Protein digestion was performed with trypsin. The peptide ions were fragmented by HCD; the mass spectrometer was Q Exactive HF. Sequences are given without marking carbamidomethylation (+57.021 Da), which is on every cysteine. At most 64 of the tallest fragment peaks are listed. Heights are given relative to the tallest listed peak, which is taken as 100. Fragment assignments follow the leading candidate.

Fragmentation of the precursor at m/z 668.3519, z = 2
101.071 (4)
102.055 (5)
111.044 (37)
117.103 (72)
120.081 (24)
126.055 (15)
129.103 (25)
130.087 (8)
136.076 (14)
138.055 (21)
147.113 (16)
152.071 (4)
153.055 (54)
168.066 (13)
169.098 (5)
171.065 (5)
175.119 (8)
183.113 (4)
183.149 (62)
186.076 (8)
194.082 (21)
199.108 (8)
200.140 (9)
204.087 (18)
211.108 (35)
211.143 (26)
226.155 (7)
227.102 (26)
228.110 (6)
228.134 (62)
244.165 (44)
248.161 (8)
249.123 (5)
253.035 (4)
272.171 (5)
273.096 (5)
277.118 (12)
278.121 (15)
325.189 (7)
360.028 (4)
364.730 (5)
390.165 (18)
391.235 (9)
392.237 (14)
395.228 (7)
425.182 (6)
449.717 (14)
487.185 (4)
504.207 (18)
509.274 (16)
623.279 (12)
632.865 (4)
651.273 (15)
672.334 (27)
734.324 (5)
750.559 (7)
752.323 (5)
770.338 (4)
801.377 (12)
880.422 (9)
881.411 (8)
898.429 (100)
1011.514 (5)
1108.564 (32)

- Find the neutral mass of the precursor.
  In daltons, 1334.689, from (m/z − 1.00728) × 2.

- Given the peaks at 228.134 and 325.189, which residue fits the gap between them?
  The step is 97.055; proline (P) has residue mass 97.053 and matches it.

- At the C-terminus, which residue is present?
  K (lysine).

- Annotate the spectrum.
  y7 at 898.429 | b2 at 228.134 | b2-17 at 211.108 | y9 at 1108.564 | y5 at 672.334 | y1-18 at 129.103 | F immonium at 120.081 | int PEYN at 504.207 | int PEY at 390.165 | y1 at 147.113 | y4 at 509.274 | int PEYNF at 651.273 | Y immonium at 136.076 | y7(2+) at 449.717 | y6 at 801.377 | y7-18 at 880.422 | a2 at 200.140 | y2 at 248.161 | y7-17 at 881.411 | y1-17 at 130.087 | y3 at 395.228 | b3 at 325.189 | int YNF at 425.182 | y8 at 1011.514 | E immonium at 102.055 | int PEYNFT at 752.323 | Q immonium at 101.071

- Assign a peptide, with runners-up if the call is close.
  VQPLPEYNFTK [99%]

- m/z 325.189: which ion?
  m/z 325.189 is labelled b3, which refers to the first 3 residues (VQP), charge 1+.

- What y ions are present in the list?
  y1, y2, y3, y4, y5, y6, y7, y8 and y9.

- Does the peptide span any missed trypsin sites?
  No site was missed.